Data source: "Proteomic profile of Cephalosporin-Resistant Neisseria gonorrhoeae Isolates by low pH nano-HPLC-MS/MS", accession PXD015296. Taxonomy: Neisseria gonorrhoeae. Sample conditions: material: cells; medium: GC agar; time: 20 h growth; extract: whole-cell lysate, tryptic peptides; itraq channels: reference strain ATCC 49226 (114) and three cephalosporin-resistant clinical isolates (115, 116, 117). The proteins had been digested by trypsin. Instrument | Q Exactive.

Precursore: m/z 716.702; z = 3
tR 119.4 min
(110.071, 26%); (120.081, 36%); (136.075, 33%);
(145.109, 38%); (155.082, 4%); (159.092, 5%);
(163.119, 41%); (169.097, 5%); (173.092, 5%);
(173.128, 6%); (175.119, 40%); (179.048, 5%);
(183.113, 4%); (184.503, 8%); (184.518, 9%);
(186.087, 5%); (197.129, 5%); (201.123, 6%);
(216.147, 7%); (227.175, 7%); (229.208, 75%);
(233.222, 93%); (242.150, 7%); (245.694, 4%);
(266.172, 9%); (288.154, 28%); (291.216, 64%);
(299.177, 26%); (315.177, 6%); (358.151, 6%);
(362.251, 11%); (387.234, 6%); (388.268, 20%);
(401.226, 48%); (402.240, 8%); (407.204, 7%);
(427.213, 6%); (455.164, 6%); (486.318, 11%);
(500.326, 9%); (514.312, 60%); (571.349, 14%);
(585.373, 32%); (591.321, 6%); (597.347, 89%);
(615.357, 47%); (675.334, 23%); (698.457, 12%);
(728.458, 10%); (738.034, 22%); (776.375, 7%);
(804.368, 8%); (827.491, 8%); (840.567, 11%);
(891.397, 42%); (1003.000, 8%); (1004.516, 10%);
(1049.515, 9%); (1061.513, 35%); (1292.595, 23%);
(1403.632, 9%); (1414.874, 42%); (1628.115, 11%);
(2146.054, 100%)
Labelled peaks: 175.119 y1 +R, 675.334 y5, 804.368 y6 +E, 891.397 y7 +S, 1061.513 y9 +GL, 1292.595 y12 +GSS, 216.147 b1 +[iTRAQ4plex]-A, 401.226 b3 +AN, 514.312 b4 +I, 615.357 b5 +T, 1403.632 y13-NH3, 597.347 b5-H2O, 486.318 a4, 145.109 cleaved tag
Call: [iTRAQ4plex]-AANITIQGSSGLSEEEIER (confidence 0.99)
Modifications: an iTRAQ 4-plex tag on the N-terminus; Molecular formula: C86[13C]3H150N25[15N]O35; Monoisotopic mass: 2147.0828 Da; Cleavages seen: 10 of 18; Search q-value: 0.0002; Protein match: Chaperone protein DnaK (dnaK, Q5F6W5); Position in protein: 497-515; Protein's organism: Neisseria gonorrhoeae; Order taken from the database: A2-N3, I6-Q7, G8-S10, G11-L12, E15-E18